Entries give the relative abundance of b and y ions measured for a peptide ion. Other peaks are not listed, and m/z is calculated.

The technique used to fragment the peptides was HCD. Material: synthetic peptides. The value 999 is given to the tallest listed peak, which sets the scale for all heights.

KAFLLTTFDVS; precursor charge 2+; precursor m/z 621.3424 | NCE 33
* peak(106.050, 160) = y1
* peak(200.139, 30) = b2
* peak(205.118, 190) = y2
* peak(320.145, 10) = y3
* peak(347.208, 80) = b3
* peak(460.292, 230) = b4
* peak(573.376, 430) = b5
* peak(674.424, 180) = b6
* peak(775.471, 220) = b7
* peak(922.540, 90) = b8
* peak(1037.567, 999) = b9
* peak(1136.635, 30) = b10

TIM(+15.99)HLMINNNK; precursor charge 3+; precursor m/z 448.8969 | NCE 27
* peak(147.113, 60) = y1
* peak(215.139, 150) = b2
* peak(250.120, 30) = b4^2
* peak(261.156, 90) = y2
* peak(301.666, 20) = y5^2
* peak(306.662, 40) = b5^2
* peak(362.174, 40) = b3
* peak(367.187, 20) = y6^2
* peak(372.183, 20) = b6^2
* peak(375.199, 110) = y3
* peak(489.242, 480) = y4
* peak(492.258, 270) = y8^2
* peak(499.233, 170) = b4
* peak(565.776, 999) = y9^2
* peak(602.326, 480) = y5
* peak(612.317, 190) = b5
* peak(622.318, 270) = y10^2
* peak(733.366, 420) = y6
* peak(743.358, 160) = b6
* peak(846.450, 310) = y7
* peak(856.442, 20) = b7
* peak(970.485, 10) = b8
* peak(983.509, 80) = y8

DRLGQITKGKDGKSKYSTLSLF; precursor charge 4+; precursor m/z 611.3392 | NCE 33
* peak(166.086, 999) = y1
* peak(272.135, 20) = b2
* peak(279.170, 170) = y2
* peak(285.653, 20) = b5^2
* peak(392.719, 40) = b7^2
* peak(442.241, 20) = b4
* peak(466.600, 30) = b13^3
* peak(485.277, 50) = b9^2
* peak(495.611, 10) = b14^3
* peak(549.325, 120) = b10^2
* peak(570.299, 120) = b5
* peak(587.329, 10) = y10^2
* peak(592.664, 30) = b16^3
* peak(606.838, 110) = b11^2
* peak(621.674, 50) = b17^3
* peak(625.019, 20) = y17^3
* peak(635.349, 20) = b12^2
* peak(667.366, 30) = y6
* peak(667.705, 20) = y18^3
* peak(673.354, 40) = y12^2
* peak(683.383, 100) = b6
* peak(693.052, 160) = b19^3
* peak(699.397, 50) = b13^2
* peak(722.062, 440) = b20^3
* peak(759.757, 110) = b21^3
* peak(784.431, 80) = b7
* peak(888.492, 20) = b16^2
* peak(912.526, 50) = b8
* peak(932.008, 20) = b17^2

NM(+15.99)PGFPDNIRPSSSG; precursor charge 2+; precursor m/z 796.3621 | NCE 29
* peak(262.086, 609) = b2
* peak(416.160, 50) = b4
* peak(434.188, 70) = y5
* peak(515.252, 80) = y10^2
* peak(563.228, 90) = b5
* peak(588.786, 50) = y11^2
* peak(590.289, 70) = y6
* peak(665.823, 619) = y13^2
* peak(703.373, 40) = y7
* peak(817.416, 130) = y8
* peak(932.443, 40) = y9
* peak(1029.496, 999) = y10
* peak(1158.536, 20) = b10
* peak(1176.564, 80) = y11
* peak(1233.586, 90) = y12
* peak(1330.639, 959) = y13

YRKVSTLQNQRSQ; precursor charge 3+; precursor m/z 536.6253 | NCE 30
* peak(147.076, 366) = y1
* peak(234.108, 61) = y2
* peak(368.211, 85) = b6^2
* peak(380.688, 73) = y6^2
* peak(390.210, 171) = y3
* peak(424.753, 171) = b7^2
* peak(437.230, 49) = y7^2
* peak(487.754, 24) = y8^2
* peak(488.782, 146) = b8^2
* peak(518.268, 305) = y4
* peak(545.804, 73) = b9^2
* peak(547.335, 73) = b4
* peak(632.311, 999) = y5
* peak(634.367, 37) = b5
* peak(687.884, 49) = b11^2
* peak(722.903, 49) = y12^2
* peak(731.400, 110) = b12^2
* peak(735.415, 134) = b6
* peak(760.370, 755) = y6
* peak(848.499, 158) = b7
* peak(873.454, 110) = y7
* peak(976.557, 49) = b8

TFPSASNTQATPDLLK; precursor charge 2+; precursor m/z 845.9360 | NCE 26
* peak(147.113, 20) = y1
* peak(249.123, 40) = b2
* peak(260.197, 10) = y2
* peak(373.281, 20) = y3
* peak(585.361, 90) = y5
* peak(686.408, 40) = y6
* peak(721.878, 999) = y14^2
* peak(757.445, 40) = y7
* peak(795.412, 30) = y15^2
* peak(885.504, 30) = y8
* peak(986.552, 30) = y9
* peak(1100.595, 30) = y10
* peak(1187.627, 60) = y11
* peak(1258.664, 30) = y12
* peak(1345.696, 20) = y13
* peak(1442.749, 70) = y14

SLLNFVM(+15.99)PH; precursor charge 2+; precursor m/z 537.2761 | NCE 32
* peak(156.077, 290) = y1
* peak(201.123, 719) = b2
* peak(253.130, 999) = y2
* peak(314.207, 100) = b3
* peak(400.165, 260) = y3
* peak(428.250, 30) = b4
* peak(437.218, 20) = y7^2
* peak(499.233, 280) = y4
* peak(575.319, 40) = b5
* peak(646.302, 340) = y5
* peak(760.345, 450) = y6
* peak(873.429, 240) = y7

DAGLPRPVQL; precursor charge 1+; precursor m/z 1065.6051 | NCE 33
* peak(187.071, 10) = b2
* peak(244.093, 100) = b3
* peak(260.160, 80) = y2
* peak(357.177, 70) = b4
* peak(454.230, 20) = b5
* peak(456.282, 270) = y4
* peak(610.331, 220) = b6
* peak(709.436, 130) = y6
* peak(806.452, 20) = b8
* peak(822.520, 20) = y7
* peak(879.541, 30) = y8
* peak(934.510, 70) = b9
* peak(950.578, 999) = y9